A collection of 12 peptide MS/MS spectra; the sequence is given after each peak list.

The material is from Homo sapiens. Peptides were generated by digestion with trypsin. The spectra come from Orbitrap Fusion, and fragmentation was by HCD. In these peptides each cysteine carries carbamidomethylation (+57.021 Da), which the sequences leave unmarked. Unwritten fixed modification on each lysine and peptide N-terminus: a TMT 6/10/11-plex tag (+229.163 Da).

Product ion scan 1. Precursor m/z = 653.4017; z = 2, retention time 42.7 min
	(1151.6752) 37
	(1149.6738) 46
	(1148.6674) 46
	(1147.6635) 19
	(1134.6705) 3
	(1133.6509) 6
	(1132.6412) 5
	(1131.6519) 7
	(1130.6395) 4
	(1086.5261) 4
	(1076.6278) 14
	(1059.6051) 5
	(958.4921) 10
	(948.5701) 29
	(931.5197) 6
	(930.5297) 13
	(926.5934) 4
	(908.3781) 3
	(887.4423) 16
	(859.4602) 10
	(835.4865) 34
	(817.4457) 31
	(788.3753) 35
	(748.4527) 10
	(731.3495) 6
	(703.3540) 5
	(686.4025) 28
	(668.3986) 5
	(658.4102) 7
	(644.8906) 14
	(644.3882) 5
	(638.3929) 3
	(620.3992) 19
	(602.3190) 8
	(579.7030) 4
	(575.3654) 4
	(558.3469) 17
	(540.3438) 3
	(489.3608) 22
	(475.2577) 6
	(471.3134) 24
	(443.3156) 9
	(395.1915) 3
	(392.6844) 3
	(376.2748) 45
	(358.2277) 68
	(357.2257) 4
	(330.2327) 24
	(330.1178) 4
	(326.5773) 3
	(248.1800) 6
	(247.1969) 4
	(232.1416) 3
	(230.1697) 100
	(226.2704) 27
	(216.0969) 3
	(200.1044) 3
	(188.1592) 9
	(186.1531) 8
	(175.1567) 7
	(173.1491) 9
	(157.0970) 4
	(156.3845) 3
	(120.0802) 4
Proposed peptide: QLSQMLK (prob. 99%)
Calculated mass: 1304.7892 Da; Precursor error: -0.3 ppm; Cleavages seen: 6 of 6; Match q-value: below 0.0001; Protein: Inositol 1,4,5-trisphosphate-gated calcium channel ITPR3 (ITPR3, Q14573)
Labelled peaks:
y1: 376.2748
y2: 489.3608
y3: 620.3992
y4: 748.4527
y5: 835.4865
y6: 948.5701
b1: 358.2277
b2: 471.3134
b3: 558.3469
b4: 686.4025
b5: 817.4457
b6: 930.5297
b3-18: 540.3438
b4-18: 668.3986
a1: 330.2327
a2: 443.3156
a4: 658.4102
precursor-18^2+: 644.3882
precursor-17^2+: 644.8906
int SQ: 216.0969
whole tag: 230.1697

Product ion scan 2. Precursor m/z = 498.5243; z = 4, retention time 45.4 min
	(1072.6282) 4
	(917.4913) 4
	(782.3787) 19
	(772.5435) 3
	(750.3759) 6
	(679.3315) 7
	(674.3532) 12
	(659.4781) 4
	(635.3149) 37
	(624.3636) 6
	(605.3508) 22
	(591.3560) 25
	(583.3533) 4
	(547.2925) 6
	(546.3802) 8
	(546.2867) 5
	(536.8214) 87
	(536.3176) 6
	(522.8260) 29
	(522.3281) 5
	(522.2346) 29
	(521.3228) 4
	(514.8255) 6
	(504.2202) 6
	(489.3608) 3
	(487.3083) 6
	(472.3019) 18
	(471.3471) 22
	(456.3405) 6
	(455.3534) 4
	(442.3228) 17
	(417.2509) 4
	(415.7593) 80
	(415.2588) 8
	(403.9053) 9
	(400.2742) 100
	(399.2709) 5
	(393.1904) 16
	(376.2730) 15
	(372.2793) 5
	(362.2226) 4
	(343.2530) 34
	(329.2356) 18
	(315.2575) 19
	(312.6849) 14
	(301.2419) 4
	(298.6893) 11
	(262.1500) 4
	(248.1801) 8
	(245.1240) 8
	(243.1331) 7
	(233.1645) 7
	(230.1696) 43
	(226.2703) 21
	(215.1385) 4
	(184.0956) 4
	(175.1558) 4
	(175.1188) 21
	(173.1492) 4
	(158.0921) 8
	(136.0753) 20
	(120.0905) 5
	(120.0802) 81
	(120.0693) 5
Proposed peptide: QKDIEHFLEMSR (prob. 99%)
Calculated mass: 1990.0712 Da; Precursor error: -1.5 ppm; Cleavages seen: 9 of 11; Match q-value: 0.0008; Protein: Striatin-interacting protein 2 (STRIP2, Q9ULQ0)
Labelled peaks:
y1: 175.1188
y2: 262.1500
y3: 393.1904
y4: 522.2346
y5: 635.3149
y6: 782.3787
b3^2+: 415.7593
b4^2+: 472.3019
b5: 1072.6282
b5^2+: 536.8214
b6^2+: 605.3508
b6^3+: 403.9053
y1-17: 158.0921
y2-17: 245.1240
y4-18: 504.2202
int IE-28: 215.1385
int IE: 243.1331
imm F: 120.0802
whole tag: 230.1696

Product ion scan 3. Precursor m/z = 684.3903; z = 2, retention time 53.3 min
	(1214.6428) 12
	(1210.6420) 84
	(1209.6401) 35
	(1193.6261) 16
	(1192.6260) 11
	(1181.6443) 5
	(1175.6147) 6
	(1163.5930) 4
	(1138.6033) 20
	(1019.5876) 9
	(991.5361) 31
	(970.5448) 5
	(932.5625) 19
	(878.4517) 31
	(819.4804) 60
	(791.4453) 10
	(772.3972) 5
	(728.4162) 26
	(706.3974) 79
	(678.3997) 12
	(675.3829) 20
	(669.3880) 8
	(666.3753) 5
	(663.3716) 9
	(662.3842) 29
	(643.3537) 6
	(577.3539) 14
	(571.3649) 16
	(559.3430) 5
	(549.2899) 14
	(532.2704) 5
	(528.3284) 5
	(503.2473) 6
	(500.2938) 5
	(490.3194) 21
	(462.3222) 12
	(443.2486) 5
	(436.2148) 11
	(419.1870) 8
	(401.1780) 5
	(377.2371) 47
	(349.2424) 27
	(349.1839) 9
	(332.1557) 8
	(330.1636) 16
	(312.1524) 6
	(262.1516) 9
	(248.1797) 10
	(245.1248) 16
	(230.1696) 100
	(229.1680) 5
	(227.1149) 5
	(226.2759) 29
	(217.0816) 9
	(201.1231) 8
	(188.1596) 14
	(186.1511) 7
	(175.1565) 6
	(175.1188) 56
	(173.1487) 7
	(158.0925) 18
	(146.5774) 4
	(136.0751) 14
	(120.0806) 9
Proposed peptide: FISEIISSSR (prob. 99%)
Calculated mass: 1366.7659 Da; Precursor error: +0.1 ppm; Cleavages seen: 9 of 9; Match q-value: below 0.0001; Protein: Protein spire homolog 1 (SPIRE1, Q08AE8)
Labelled peaks:
y1: 175.1188
y2: 262.1516
y3: 349.1839
y4: 436.2148
y5: 549.2899
y6: 662.3842
y8: 878.4517
y9: 991.5361
b1: 377.2371
b2: 490.3194
b3: 577.3539
b4: 706.3974
b5: 819.4804
b6: 932.5625
b7: 1019.5876
y1-17: 158.0925
y2-17: 245.1248
y3-17: 332.1557
y4-17: 419.1870
y5-17: 532.2704
b3-18: 559.3430
a1: 349.2424
a2: 462.3222
a4: 678.3997
precursor-18^2+: 675.3829
int IS: 201.1231
int SE: 217.0816
int ISE-18: 312.1524
int ISE: 330.1636
int ISEI: 443.2486
imm F: 120.0806
whole tag: 230.1696

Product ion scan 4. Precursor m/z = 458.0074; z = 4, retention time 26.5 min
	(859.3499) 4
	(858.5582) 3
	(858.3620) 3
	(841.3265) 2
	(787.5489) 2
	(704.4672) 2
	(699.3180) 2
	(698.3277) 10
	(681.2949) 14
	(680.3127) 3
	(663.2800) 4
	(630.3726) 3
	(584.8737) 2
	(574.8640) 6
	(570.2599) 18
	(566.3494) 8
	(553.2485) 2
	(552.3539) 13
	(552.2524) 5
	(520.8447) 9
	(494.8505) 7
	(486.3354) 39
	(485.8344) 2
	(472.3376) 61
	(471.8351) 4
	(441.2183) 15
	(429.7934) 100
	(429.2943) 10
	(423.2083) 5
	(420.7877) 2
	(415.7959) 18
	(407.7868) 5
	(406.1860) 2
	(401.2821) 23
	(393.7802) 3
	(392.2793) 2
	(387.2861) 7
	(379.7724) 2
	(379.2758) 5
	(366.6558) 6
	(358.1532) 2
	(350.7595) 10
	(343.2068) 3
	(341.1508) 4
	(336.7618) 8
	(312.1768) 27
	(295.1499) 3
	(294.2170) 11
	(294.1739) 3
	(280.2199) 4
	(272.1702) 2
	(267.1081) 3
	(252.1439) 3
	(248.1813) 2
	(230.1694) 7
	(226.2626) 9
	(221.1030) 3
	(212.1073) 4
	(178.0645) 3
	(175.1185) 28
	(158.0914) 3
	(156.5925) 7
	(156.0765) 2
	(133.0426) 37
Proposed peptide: KITGLCQEEHR (prob. 99%)
Calculated mass: 1828.0031 Da; Precursor error: -1.4 ppm; Cleavages seen: 10 of 10; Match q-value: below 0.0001; Protein: Large ribosomal subunit protein mL66 (MRPS18A, Q9NVS2)
Labelled peaks:
y1: 175.1185
y2: 312.1768
y2^2+: 156.5925
y3: 441.2183
y4: 570.2599
y5: 698.3277
b1^2+: 294.2170
b2^2+: 350.7595
b3^2+: 401.2821
b4^2+: 429.7934
b5^2+: 486.3354
b6^2+: 566.3494
b7^2+: 630.3726
y1-17: 158.0914
y2-17: 295.1499
y3-18: 423.2083
y3-18^2+: 212.1073
y4-18: 552.2524
y5-18: 680.3127
y5-17: 681.2949
y5-17^2+: 341.1508
y6-17: 841.3265
b3-18^2+: 392.2793
b4-18^2+: 420.7877
int EH: 267.1081
imm C(cam): 133.0426
whole tag: 230.1694

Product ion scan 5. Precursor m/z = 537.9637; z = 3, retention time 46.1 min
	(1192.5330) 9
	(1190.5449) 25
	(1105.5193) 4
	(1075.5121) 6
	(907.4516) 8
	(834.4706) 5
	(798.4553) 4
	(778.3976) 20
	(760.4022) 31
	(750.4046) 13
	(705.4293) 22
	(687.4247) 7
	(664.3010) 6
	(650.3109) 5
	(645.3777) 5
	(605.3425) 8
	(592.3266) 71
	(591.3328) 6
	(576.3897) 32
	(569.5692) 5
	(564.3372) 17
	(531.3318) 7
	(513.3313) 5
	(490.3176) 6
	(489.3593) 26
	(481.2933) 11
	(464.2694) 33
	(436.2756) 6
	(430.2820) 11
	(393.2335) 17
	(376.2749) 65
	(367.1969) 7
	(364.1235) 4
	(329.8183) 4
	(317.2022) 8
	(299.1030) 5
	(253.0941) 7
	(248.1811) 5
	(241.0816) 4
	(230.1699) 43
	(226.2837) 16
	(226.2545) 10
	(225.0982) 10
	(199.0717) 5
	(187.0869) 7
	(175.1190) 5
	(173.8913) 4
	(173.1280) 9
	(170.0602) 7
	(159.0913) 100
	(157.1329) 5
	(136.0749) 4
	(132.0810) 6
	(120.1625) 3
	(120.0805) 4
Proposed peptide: YAQWEESLK (prob. 99%)
Calculated mass: 1610.8710 Da; Precursor error: -1.1 ppm; Cleavages seen: 8 of 8; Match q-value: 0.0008; Protein: Crooked neck-like protein 1 (CRNKL1, Q9BZJ0)
Labelled peaks:
y1: 376.2749
y2: 489.3593
y3: 576.3897
y4: 705.4293
y5: 834.4706
b1: 393.2335
b2: 464.2694
b3: 592.3266
b4: 778.3976
b5: 907.4516
y4-18: 687.4247
b4-18: 760.4022
b7-18: 1105.5193
a2: 436.2756
a3: 564.3372
imm Y: 136.0749
imm W: 159.0913
whole tag: 230.1699

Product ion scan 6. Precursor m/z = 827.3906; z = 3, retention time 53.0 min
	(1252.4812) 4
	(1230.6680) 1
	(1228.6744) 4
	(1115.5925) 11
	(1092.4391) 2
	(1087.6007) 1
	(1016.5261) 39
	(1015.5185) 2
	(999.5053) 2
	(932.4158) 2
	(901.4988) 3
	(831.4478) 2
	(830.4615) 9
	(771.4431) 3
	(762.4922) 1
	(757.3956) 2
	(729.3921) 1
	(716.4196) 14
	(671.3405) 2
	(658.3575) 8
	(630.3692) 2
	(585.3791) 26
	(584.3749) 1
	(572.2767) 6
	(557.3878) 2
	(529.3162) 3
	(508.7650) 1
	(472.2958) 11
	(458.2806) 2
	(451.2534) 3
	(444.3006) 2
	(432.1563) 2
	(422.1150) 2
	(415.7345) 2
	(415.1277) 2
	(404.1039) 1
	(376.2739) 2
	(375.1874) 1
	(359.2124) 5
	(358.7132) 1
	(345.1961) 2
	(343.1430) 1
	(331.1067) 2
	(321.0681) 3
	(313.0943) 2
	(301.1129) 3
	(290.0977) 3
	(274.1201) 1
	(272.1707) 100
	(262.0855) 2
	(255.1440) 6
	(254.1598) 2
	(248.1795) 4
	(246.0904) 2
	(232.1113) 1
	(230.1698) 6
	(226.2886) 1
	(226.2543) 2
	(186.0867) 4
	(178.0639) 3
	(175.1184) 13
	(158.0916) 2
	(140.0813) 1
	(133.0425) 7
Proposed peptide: ELLMNADVICCTCVGAGDPR (prob. 99%)
Calculated mass: 2479.1531 Da; Precursor error: -1.2 ppm; Cleavages seen: 14 of 19; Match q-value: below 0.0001; Protein: Regulator of nonsense transcripts 1 (UPF1, Q92900)
Labelled peaks:
y1: 175.1184
y2: 272.1707
y6: 572.2767
y7: 671.3405
y9: 932.4158
y11: 1252.4812
b1: 359.2124
b2: 472.2958
b3: 585.3791
b4: 716.4196
b5: 830.4615
b6: 901.4988
b7: 1016.5261
b8: 1115.5925
b9: 1228.6744
y1-17: 158.0916
y2-18: 254.1598
y2-17: 255.1440
b7-17: 999.5053
a2: 444.3006
a3: 557.3878
a8: 1087.6007
int NA: 186.0867
int MN: 246.0904
int CT: 262.0855
int IC: 274.1201
int NAD: 301.1129
int CC: 321.0681
int CCT-18: 404.1039
int CCT: 422.1150
int MNAD: 432.1563
imm C(cam): 133.0425
whole tag: 230.1698

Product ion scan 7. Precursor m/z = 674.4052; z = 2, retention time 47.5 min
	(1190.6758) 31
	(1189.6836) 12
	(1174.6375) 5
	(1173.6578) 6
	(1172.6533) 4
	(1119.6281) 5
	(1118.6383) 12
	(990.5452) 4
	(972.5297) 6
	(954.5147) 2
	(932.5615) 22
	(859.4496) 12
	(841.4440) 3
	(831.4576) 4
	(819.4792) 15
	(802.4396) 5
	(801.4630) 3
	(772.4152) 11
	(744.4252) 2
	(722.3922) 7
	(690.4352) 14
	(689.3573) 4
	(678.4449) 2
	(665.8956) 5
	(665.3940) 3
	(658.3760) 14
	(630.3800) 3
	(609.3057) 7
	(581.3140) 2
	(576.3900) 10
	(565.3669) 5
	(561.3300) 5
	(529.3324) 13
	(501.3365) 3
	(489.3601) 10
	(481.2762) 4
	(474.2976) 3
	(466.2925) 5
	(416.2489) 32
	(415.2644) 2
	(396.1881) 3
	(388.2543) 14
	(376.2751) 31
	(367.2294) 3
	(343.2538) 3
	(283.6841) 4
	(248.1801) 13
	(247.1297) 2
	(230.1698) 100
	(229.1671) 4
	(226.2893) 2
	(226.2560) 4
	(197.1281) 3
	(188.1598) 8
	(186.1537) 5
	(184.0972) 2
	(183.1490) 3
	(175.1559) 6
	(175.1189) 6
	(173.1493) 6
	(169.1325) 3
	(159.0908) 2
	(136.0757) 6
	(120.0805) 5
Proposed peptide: WLENSLK (prob. 99%)
Calculated mass: 1346.7964 Da; Precursor error: -0.4 ppm; Cleavages seen: 6 of 6; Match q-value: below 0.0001; Protein: Transportin-3 (TNPO3, Q9Y5L0)
Labelled peaks:
y1: 376.2751
y2: 489.3601
y3: 576.3900
y4: 690.4352
y5: 819.4792
y6: 932.5615
b1: 416.2489
b2: 529.3324
b3: 658.3760
b4: 772.4152
b5: 859.4496
b6: 972.5297
y5-18: 801.4630
b5-18: 841.4440
b6-18: 954.5147
a1: 388.2543
a2: 501.3365
a3: 630.3800
a4: 744.4252
a5: 831.4576
precursor-18^2+: 665.3940
precursor-17^2+: 665.8956
imm W: 159.0908
whole tag: 230.1698

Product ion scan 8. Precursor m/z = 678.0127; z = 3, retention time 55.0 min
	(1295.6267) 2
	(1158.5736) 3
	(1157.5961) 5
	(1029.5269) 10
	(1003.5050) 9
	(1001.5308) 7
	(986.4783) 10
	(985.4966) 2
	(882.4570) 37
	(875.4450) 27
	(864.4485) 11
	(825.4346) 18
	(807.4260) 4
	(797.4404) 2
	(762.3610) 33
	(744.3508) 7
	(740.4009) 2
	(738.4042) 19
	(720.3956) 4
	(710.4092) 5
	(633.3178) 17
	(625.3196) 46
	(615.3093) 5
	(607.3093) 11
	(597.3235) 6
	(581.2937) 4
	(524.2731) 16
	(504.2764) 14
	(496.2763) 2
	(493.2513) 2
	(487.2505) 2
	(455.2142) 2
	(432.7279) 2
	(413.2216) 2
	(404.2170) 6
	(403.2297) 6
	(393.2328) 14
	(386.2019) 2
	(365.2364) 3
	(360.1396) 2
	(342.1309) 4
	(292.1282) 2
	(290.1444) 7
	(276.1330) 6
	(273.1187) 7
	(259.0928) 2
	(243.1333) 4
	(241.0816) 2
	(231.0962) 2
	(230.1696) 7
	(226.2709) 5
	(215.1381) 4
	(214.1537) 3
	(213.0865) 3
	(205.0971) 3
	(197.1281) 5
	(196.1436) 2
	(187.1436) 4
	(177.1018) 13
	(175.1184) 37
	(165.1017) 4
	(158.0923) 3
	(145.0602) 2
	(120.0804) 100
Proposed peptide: YMTISGFQIEETIDR (prob. 99%)
Calculated mass: 2031.0186 Da; Precursor error: -1.1 ppm; Cleavages seen: 14 of 14; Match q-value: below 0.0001; Protein: Annexin A5 (ANXA5, P08758)
Labelled peaks:
y1: 175.1184
y2: 290.1444
y3: 403.2297
y4: 504.2764
y5: 633.3178
y6: 762.3610
y7: 875.4450
y8: 1003.5050
b1: 393.2328
b2: 524.2731
b3: 625.3196
b4: 738.4042
b5: 825.4346
b6: 882.4570
b7: 1029.5269
y1-17: 158.0923
y2-17: 273.1187
y3-17: 386.2019
y4-17: 487.2505
y5-18: 615.3093
y6-18: 744.3508
y8-18: 985.4966
y8-17: 986.4783
y8-18^2+: 493.2513
b3-18: 607.3093
b4-18: 720.3956
b5-18: 807.4260
b6-18: 864.4485
a1: 365.2364
a2: 496.2763
a3: 597.3235
a4: 710.4092
a5: 797.4404
a7: 1001.5308
int SG: 145.0602
int GF-28: 177.1018
int TI-28: 187.1436
int TI-18: 197.1281
int GF: 205.0971
int ET-18: 213.0865
int TI: 215.1381
int ET: 231.0962
int EE-18: 241.0816
int IE: 243.1333
int EE: 259.0928
int FQ: 276.1330
int SGF: 292.1282
int EET-18: 342.1309
int EET: 360.1396
imm F: 120.0804
whole tag: 230.1696

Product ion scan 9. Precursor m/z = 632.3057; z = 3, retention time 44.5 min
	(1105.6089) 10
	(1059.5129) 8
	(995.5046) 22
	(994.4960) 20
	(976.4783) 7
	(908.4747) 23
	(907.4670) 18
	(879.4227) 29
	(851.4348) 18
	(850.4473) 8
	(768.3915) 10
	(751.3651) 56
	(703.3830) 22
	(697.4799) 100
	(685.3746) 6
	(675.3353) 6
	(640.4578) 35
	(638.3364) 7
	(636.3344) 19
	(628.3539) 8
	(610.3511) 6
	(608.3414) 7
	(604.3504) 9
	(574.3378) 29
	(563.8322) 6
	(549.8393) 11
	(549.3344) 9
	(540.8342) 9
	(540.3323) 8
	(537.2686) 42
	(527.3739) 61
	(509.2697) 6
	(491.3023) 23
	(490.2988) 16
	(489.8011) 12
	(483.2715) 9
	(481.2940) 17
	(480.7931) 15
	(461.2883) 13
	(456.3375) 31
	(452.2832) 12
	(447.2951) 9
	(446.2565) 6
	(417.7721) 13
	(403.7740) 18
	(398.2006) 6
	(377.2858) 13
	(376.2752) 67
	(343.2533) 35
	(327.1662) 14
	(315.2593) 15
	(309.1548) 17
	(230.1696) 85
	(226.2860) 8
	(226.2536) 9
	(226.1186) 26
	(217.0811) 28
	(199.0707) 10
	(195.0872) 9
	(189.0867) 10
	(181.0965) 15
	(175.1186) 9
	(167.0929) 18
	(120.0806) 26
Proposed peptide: FCVDQPTVPQTASES (prob. 90%)
Calculated mass: 1893.8981 Da; Precursor error: -1.5 ppm; Cleavages seen: 5 of 14; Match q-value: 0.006; Protein: B-cell CLL/lymphoma 7 protein family member B (BCL7B, Q9BQE9)
Labelled peaks:
b2: 537.2686
b3: 636.3344
b4: 751.3651
b5: 879.4227
b6: 976.4783
y2-18: 217.0811
b7-18: 1059.5129
a2: 509.2697
a3: 608.3414
imm F: 120.0806
whole tag: 230.1696

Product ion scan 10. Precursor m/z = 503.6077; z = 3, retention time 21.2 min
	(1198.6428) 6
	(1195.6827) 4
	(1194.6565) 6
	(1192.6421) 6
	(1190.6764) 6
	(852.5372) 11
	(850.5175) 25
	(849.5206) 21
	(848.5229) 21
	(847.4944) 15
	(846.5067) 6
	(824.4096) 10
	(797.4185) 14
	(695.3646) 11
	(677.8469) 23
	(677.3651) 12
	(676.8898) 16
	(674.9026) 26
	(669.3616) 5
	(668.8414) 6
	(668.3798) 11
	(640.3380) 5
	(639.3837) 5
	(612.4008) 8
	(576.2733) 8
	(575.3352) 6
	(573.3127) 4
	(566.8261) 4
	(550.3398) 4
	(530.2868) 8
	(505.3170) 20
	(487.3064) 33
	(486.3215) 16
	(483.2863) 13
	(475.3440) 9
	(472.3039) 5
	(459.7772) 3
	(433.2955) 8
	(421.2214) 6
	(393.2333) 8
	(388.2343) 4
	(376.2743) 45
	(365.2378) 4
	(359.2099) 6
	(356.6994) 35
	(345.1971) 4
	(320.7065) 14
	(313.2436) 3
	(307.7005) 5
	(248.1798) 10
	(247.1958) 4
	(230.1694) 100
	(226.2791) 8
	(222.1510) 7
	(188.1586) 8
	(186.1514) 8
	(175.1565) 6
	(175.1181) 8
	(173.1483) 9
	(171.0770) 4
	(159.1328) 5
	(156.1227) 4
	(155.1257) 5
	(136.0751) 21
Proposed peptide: GRGPDEYEK (prob. 99%)
Calculated mass: 1507.8037 Da; Precursor error: -1.6 ppm; Cleavages seen: 5 of 8; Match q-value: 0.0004; Protein: ER degradation-enhancing alpha-mannosidase-like protein 1 (EDEM1, Q92611)
Labelled peaks:
y1: 376.2743
y2: 505.3170
y3: 668.3798
y4: 797.4185
b2^2+: 222.1510
b5^2+: 356.6994
b6^2+: 421.2214
y2-18: 487.3064
b3-17: 483.2863
b5-17: 695.3646
b6-17: 824.4096
imm Y: 136.0751
whole tag: 230.1694

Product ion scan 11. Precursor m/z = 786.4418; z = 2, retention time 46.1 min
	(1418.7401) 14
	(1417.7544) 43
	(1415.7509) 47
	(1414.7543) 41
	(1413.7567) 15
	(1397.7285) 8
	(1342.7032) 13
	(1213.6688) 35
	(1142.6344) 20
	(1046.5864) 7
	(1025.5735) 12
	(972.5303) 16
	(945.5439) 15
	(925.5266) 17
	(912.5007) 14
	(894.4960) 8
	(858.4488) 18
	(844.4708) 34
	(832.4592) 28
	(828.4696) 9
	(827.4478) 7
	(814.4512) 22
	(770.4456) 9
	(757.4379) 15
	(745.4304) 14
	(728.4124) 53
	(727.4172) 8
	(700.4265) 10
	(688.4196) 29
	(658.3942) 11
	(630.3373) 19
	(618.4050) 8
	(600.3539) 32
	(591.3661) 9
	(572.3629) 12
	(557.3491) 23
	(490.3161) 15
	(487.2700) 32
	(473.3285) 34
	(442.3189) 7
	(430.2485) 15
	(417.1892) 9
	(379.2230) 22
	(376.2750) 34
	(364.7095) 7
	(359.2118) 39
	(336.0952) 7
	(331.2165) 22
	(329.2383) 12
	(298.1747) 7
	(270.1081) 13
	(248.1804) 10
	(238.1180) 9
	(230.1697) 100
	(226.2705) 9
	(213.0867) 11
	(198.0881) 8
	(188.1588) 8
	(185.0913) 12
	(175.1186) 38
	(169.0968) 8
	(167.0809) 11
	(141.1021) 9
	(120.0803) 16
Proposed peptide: EAGIQPSLLCVR (prob. 99%)
Calculated mass: 1570.8704 Da; Precursor error: -0.9 ppm; Cleavages seen: 8 of 11; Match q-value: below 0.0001; Protein: Melanotransferrin (MELTF, P08582)
Labelled peaks:
y1: 175.1186
y7: 844.4708
y8: 972.5303
y10: 1142.6344
y11: 1213.6688
b1: 359.2118
b2: 430.2485
b3: 487.2700
b4: 600.3539
b5: 728.4124
b7: 912.5007
b8: 1025.5735
y3-17: 417.1892
y7-17: 827.4478
a1: 331.2165
a4: 572.3629
int PSL: 298.1747
whole tag: 230.1697

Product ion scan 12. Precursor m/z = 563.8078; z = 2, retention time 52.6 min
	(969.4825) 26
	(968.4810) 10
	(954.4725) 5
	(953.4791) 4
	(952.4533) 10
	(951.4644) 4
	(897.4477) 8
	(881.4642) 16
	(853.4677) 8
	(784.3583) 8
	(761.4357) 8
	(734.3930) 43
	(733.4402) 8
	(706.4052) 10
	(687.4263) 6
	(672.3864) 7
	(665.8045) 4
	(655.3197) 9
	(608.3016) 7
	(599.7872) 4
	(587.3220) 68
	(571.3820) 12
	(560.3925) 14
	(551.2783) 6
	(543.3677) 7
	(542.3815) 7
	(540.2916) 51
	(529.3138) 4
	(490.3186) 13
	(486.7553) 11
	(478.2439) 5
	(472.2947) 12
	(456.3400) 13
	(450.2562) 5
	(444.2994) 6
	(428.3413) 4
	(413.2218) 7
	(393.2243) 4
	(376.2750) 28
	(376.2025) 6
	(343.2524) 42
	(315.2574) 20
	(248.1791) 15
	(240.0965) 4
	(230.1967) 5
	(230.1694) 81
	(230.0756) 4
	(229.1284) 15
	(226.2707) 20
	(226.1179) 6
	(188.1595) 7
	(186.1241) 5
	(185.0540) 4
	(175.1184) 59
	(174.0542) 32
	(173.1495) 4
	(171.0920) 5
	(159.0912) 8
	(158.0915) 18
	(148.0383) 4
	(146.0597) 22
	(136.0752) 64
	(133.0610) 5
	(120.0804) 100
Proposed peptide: LEDFFAR (prob. 99%)
Calculated mass: 1125.6021 Da; Precursor error: -1.0 ppm; Cleavages seen: 6 of 6; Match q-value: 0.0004
Labelled peaks:
y1: 175.1184
y3: 393.2243
y4: 540.2916
y5: 655.3197
y6: 784.3583
b1: 343.2524
b2: 472.2947
b3: 587.3220
b4: 734.3930
b5: 881.4642
y1-17: 158.0915
y2-17: 229.1284
y3-17: 376.2025
a1: 315.2574
a2: 444.2994
a5: 853.4677
imm F: 120.0804
whole tag: 230.1694